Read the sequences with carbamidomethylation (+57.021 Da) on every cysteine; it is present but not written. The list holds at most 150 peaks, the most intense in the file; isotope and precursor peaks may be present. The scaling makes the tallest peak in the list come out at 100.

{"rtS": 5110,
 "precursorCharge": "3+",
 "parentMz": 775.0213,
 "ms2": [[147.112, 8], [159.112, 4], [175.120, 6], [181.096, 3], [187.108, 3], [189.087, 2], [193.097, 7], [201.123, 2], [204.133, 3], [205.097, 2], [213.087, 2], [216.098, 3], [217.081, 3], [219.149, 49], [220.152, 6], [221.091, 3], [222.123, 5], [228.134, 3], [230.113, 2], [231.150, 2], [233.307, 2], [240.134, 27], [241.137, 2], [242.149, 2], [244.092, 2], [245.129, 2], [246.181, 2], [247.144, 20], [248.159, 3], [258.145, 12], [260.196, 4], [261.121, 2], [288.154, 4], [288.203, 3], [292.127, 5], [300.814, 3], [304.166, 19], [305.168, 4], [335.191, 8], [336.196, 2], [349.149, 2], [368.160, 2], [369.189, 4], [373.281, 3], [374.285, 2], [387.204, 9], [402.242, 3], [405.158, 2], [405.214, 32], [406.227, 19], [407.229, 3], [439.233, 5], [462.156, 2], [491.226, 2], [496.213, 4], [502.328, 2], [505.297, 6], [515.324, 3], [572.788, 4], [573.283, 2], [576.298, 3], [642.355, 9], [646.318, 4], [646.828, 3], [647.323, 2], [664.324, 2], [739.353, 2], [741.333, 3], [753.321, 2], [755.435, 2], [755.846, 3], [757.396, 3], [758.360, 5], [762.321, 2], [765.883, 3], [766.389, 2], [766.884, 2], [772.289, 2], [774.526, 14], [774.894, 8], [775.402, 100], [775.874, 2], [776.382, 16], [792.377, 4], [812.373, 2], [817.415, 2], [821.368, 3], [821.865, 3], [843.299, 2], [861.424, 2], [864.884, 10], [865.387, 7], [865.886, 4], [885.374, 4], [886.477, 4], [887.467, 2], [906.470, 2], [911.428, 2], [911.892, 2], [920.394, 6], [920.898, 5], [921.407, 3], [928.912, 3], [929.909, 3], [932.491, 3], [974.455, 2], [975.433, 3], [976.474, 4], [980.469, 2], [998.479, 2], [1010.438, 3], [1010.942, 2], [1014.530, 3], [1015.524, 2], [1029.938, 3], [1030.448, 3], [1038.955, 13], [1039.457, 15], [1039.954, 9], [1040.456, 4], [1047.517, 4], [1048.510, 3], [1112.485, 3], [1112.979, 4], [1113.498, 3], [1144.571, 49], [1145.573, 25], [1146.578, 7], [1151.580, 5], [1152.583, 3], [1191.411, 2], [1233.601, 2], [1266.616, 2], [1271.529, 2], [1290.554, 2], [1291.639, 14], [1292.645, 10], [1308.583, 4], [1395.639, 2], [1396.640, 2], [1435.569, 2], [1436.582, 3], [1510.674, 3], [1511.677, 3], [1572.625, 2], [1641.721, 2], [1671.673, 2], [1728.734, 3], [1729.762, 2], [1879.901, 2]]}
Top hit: VFGYQSMDEDHQMLHVASTK
Confidence: 0.99
Modifications: none | Calculated mass: 2322.0409 Da | Error: +0.5 ppm | Residues whose order the peaks leave open: none
Identified fragments:
- 147.11: y1
- 219.15: a2
- 220.15: a2 isotope
- 240.13: int VAS-H2O
- 241.14: int VAS-H2O isotope
- 247.14: b2
- 248.16: y2
- 258.15: int VAS
- 304.17: b3
- 305.17: b3 isotope
- 335.19: y3
- 336.20: y3 isotope
- 349.15: int GYQ
- 368.16: int FGY
- 406.23: y4
- 407.23: y4 isotope
- 496.21: int FGYQ
- 505.30: y5
- 576.30: y10²⁺
- 642.36: y6
- 755.44: y7
- 755.85: y13²⁺
- 812.37: y14-H2O²⁺
- 821.37: y14²⁺
- 821.87: y14²⁺ isotope
- 864.88: y15²⁺
- 865.39: y15²⁺ isotope
- 865.89: y15²⁺ 2nd isotope
- 886.48: y8
- 920.39: y16-NH3²⁺
- 920.90: y16-NH3²⁺ isotope
- 921.41: y16-NH3²⁺ 2nd isotope
- 928.91: y16²⁺
- 1010.44: y17²⁺
- 1010.94: y17²⁺ isotope
- 1014.53: y9
- 1029.94: b18-NH3²⁺
- 1030.45: b18-NH3²⁺ isotope
- 1038.96: y18²⁺
- 1039.46: y18²⁺ isotope
- 1039.95: y18²⁺ 2nd isotope
- 1040.46: y18²⁺ 3rd isotope
- 1112.49: y19²⁺
- 1112.98: y19²⁺ isotope
- 1151.58: y10
- 1152.58: y10 isotope
- 1266.62: y11
- 1395.64: y12
- 1396.64: y12 isotope
- 1510.67: y13
- 1511.68: y13 isotope
- 1641.72: y14
- 1728.73: y15

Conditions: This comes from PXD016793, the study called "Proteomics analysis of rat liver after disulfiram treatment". Species: Rattus norvegicus. Sample conditions: strain: Sprague-Dawley; material: liver; treatment: disulfiram; dose: 100 mg/kg body weight; medium: standard diet; time: 12 weeks. The peptides result from digestion with trypsin. Data were collected with HCD fragmentation on Q Exactive.